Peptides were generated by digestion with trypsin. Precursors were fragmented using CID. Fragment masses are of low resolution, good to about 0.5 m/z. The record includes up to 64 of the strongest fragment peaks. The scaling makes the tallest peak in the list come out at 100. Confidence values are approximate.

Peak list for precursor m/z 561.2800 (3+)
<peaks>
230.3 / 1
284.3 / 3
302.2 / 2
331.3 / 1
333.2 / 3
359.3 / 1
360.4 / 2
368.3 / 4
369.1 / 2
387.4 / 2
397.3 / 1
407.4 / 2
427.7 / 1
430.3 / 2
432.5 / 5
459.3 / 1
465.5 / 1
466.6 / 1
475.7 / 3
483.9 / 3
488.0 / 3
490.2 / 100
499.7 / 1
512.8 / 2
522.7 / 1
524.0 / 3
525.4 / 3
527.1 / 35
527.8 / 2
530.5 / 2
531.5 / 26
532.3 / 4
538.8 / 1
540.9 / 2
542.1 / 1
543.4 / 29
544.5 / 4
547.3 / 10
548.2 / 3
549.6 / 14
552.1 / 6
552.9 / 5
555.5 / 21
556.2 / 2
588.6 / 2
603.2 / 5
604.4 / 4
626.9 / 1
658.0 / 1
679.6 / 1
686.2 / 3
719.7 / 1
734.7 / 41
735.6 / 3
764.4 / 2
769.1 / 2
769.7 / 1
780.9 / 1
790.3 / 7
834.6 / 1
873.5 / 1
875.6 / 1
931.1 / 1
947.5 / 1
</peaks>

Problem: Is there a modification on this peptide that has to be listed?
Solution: No.

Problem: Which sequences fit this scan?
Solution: ITPGHDPNDFEVGKR
Chance of being right: 0.99

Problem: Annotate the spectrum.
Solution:
- y_6++, 368.3
- y_13+++, 490.2
- y_9++, 531.5
- p-H2O+++, 555.5
- y_13++, 734.7